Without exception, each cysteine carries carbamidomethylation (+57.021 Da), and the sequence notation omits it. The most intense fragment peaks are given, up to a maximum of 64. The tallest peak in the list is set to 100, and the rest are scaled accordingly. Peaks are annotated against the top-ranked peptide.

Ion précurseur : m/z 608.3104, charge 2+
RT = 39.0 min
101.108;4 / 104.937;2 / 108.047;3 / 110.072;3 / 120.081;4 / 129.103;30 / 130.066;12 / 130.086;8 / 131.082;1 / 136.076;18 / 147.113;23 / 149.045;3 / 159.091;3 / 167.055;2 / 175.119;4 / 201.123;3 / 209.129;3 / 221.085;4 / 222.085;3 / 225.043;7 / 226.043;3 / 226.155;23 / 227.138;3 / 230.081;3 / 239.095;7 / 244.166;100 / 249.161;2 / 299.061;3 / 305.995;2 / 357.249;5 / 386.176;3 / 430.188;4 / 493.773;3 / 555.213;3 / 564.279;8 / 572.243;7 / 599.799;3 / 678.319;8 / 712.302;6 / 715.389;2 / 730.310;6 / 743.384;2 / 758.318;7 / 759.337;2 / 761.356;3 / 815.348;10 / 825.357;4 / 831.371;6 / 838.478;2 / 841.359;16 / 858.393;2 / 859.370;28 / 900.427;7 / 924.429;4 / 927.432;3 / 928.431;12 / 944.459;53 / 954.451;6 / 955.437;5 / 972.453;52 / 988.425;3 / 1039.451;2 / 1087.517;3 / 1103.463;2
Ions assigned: immonium K (101.108), y1-18 (129.103), y1-17 (130.086), y1 (147.113), immonium W (159.091), y2-18 (226.155), y2-17 (227.138), y2 (244.166), y3 (357.249), b3 (386.176), b7^2+ (430.188), y8^2+ (493.773), b5-17 (555.213), b5 (572.243), prec-17^2+ (599.799), b6 (758.318), a7 (831.371), b7-18 (841.359), b7 (859.370), a8 (944.459), b8-18 (954.451), b8 (972.453)
Proposed sequence: NDRGEWTLPK
Estimated probability: 99%
PTMs: none | Precursor error: +1.5 ppm | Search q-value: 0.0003 | Observed mass: 1214.606 Da | Residues whose order the peaks leave open: N1-D2, G4-E5

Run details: Source species: Clostridioides difficile 630. Conditions of this sample: strain: 630; material: spores; extract: total spore proteins, urea 8 M. Protein cleavage by trypsin. Instrument: Q Exactive HF (fragmentation by HCD).